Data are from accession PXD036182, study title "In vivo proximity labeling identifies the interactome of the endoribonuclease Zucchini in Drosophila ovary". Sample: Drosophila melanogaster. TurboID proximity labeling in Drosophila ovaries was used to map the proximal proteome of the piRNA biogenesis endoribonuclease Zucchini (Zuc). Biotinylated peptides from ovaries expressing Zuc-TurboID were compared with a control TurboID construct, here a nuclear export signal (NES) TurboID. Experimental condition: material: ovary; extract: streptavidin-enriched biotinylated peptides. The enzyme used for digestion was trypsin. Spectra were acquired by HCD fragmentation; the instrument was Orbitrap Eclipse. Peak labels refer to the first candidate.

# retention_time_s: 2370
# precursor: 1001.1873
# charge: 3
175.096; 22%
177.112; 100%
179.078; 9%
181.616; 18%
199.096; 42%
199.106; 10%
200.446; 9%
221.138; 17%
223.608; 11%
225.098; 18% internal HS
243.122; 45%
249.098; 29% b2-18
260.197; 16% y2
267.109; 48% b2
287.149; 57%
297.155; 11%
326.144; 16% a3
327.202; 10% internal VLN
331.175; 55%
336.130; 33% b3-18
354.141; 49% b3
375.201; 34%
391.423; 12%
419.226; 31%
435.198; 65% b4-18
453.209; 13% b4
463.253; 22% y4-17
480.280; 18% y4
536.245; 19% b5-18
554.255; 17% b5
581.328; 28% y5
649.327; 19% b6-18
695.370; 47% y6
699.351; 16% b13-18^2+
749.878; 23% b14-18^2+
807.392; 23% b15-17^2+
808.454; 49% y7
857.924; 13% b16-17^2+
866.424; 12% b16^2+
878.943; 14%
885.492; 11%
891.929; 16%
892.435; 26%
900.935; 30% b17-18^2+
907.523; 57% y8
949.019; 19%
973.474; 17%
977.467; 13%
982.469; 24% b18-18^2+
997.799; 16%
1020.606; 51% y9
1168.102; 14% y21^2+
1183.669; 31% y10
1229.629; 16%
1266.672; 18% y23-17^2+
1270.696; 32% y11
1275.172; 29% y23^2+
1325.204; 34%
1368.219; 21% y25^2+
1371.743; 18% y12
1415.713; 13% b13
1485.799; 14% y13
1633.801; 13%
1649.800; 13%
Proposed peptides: {"[+42.0106]-SHSVTITRTTTSTTNTSYIVLNTGYLK": "99%"}
Molecular formula: C130H213N35O46 | Precursor error: -0.1 ppm | Share of listed intensity explained: 58% | Backbone bonds with an ion: 17 of 26 | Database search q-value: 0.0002 | Protein: LD04844p (Dmel\CG1572, Q9VYX8) | Residues: 2-28 | Residues the ladder does not order: S1-H2, T7-T13, G24-Y25, L26-K27